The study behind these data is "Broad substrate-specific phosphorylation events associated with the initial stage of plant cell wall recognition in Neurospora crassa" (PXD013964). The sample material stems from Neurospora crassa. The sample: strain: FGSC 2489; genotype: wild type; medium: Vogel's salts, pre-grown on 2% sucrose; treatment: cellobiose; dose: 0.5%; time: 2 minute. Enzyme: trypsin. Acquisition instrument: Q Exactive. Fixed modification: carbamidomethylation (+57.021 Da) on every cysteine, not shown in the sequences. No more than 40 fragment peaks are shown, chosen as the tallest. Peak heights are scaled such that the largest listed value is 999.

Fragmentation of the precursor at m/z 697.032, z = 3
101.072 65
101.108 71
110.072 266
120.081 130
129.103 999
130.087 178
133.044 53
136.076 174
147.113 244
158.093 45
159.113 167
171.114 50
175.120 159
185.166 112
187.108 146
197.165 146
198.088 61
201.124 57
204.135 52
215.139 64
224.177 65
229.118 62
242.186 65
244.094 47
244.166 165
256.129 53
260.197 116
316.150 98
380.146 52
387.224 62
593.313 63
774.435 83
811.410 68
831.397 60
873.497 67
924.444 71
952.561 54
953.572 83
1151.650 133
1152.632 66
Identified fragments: y1 147.113, y2 260.197, y7 774.435, y8 873.497, y15²⁺ 831.397, y17²⁺ 924.444, b2 242.186, y1-H2O 129.103, y1-NH3 130.087, b2-H2O 224.177, a1 101.108, internal SVE 316.150, H immonium 110.072, F immonium 120.081, C(cam) immonium 133.044
Call: KISVEFCGGTHVENTGLIK - 0.90
Theoretical neutral mass: 2088.0674 Da
Matched intensity: 54%
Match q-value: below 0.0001
Protein match: Alanine--tRNA ligase (ALA1, Q7SHP9)
Protein's organism: Neurospora crassa